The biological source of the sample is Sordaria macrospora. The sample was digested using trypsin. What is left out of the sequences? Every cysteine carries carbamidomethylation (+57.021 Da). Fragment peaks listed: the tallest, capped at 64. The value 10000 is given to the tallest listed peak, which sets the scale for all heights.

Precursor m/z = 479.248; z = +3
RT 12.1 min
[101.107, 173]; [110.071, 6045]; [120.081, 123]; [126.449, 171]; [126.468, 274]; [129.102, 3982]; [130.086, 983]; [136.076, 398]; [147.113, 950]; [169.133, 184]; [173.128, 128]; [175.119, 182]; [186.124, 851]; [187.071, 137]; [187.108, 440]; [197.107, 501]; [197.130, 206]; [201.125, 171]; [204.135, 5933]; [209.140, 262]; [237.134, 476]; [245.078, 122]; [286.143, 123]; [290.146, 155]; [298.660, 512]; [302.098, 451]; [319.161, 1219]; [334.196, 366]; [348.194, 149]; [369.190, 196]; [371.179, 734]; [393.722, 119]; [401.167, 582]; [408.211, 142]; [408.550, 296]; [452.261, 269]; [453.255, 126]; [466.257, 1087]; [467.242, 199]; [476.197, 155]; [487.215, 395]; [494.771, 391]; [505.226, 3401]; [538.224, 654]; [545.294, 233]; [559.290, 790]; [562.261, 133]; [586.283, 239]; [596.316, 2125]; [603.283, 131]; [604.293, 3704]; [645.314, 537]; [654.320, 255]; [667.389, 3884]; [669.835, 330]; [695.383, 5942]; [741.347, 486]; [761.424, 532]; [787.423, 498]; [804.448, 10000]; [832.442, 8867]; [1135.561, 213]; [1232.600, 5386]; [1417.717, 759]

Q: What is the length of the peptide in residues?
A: 13 residues in total.

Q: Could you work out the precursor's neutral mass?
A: 1434.722 Da, calculated as (m/z − 1.00728) × 3.

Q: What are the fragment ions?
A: {"y_1": 147.113, "y_2": 204.135, "y_3": 319.161, "y_5": 505.226, "y_6": 604.293, "y_7": 741.347, "y_7^2+": 371.179, "y_12^2+": 669.835, "b_3": 369.190, "b_5": 596.316, "b_5^2+": 298.660, "b_6": 695.383, "b_6^2+": 348.194, "b_7": 832.442, "b_8^2+": 466.257, "b_9^2+": 494.771, "b_10^2+": 559.290, "b_11": 1232.600, "b_12^2+": 645.314, "y_1-18": 129.102, "y_1-17": 130.086, "y_2-18": 186.124, "y_2-17": 187.108, "y_5-18": 487.215, "y_6-18": 586.283, "b_5-17^2+": 290.146, "b_7-17^2+": 408.211, "a_6": 667.389, "a_7": 804.448, "int(GE)": 187.071, "int(VH-28)": 209.140, "int(VH)": 237.134, "int(ED)": 245.078, "int(GED)": 302.098, "int(VGED)": 401.167, "K immonium": 101.107, "H immonium": 110.071}

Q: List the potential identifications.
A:
1. PDRLNVHVGEDGK 99%

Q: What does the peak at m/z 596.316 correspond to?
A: Peak at m/z 596.316, assigned b_5: the first 5 residues (PDRLN), charge 1+.

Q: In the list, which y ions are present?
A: y1, y2, y3, y5, y6, y7 and y12.

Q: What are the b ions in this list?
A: b3, b5, b6, b7, b8, b9, b10, b11 and b12.